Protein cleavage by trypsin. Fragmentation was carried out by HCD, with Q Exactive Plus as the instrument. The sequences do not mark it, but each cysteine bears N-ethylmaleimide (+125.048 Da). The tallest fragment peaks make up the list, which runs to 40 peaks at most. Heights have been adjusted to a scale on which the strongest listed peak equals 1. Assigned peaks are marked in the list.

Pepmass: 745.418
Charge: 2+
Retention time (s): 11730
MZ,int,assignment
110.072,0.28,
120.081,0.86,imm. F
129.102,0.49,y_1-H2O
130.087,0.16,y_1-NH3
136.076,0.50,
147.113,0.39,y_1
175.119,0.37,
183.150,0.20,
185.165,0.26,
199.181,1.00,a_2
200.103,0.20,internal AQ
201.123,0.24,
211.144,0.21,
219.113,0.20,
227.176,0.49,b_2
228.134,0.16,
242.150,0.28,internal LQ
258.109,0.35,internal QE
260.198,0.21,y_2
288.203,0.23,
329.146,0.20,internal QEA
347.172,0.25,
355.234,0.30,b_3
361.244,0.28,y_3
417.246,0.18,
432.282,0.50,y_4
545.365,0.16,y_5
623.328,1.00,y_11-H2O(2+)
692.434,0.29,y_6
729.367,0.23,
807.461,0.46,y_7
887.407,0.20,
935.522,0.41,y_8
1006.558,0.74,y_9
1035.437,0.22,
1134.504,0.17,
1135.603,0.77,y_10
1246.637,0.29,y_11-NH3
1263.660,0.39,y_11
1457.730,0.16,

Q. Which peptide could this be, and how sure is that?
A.
- LLQEAQDFIATLK, near certain, 99%

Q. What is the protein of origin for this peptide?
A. 89B helicase (Hel89B, Q71V44), residues 853 to 865 (other genes whose proteins hold it: 1).

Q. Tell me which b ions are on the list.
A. b2 and b3.

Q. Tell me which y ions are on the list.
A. y1, y2, y3, y4, y5, y6, y7, y8, y9, y10 and y11.